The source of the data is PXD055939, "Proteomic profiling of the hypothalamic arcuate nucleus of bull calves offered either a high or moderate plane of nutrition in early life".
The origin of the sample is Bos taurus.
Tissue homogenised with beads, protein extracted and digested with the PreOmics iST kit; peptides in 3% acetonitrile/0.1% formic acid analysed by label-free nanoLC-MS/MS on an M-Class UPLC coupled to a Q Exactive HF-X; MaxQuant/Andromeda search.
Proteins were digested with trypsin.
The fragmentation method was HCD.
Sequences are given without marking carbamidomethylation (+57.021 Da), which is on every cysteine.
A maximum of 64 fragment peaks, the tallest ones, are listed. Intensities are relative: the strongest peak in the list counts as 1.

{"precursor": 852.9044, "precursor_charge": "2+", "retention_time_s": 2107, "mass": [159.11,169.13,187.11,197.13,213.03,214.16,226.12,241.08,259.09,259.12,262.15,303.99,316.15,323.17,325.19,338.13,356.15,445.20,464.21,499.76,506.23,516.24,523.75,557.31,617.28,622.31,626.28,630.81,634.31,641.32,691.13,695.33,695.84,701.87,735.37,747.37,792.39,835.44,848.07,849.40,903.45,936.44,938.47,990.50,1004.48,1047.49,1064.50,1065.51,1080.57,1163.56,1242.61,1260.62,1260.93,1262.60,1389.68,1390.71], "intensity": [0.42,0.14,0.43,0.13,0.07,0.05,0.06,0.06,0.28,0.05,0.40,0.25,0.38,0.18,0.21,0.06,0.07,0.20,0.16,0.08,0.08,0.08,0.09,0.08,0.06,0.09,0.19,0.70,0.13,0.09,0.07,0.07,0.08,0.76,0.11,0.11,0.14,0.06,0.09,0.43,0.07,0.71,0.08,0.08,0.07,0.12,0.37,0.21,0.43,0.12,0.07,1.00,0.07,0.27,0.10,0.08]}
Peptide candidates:
  SVEEPVQSGGTGLSDSR [0.99]
Formula: C68H113N21O30
Error: -1.2 ppm
Matched intensity: 64%
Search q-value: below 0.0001
From protein: Kinesin light chain (KLC2, Q08DH4)
Location: 589-605
Taxon: Bos taurus
Observed mass: 1703.794 Da
Annotation: 159.11: a2 | 169.13: PV-CO internal | 187.11: b2 | 197.13: PV internal | 241.08: EE-H2O internal | 259.09: EE internal | 262.15: y2 | 316.15: b3 | 325.19: PVQ internal | 338.13: EEP-H2O internal | 356.15: EEP internal | 445.20: b4 | 464.21: y4 | 523.75: y11-H2O++ | 617.28: y6-NH3 | 630.81: y13++ | 634.31: y6 | 641.32: b6 | 695.33: y14++ | 735.37: y7 | 792.39: y8 | 849.40: y9 | 936.44: y10 | 1064.50: y11 | 1163.56: y12 | 1242.61: y13-H2O | 1260.62: y13